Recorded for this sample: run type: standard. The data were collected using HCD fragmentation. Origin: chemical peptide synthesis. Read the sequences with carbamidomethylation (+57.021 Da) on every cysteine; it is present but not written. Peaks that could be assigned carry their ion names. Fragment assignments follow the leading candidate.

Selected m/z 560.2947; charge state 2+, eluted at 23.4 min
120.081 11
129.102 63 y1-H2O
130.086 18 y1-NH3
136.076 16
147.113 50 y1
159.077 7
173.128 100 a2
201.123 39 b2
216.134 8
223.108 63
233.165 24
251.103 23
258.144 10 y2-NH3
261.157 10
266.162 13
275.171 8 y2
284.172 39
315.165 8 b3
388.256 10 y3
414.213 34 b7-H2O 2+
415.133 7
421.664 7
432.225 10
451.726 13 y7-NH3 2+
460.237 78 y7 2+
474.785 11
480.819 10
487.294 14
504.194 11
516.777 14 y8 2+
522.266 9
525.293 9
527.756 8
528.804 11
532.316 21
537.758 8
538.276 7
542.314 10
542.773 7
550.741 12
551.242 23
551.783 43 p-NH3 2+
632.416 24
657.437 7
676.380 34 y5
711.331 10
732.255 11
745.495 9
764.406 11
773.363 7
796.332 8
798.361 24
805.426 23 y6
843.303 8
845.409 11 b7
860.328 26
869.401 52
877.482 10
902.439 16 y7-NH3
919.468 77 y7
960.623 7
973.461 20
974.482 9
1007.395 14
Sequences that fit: {"SLNECKLQK": "99%"}
Mods: only the fixed ones | Chemical formula: C46H82N14O16S | Mass error: -0.5 ppm | Bond coverage: 7 of 8 | Order taken from the database: C5-K6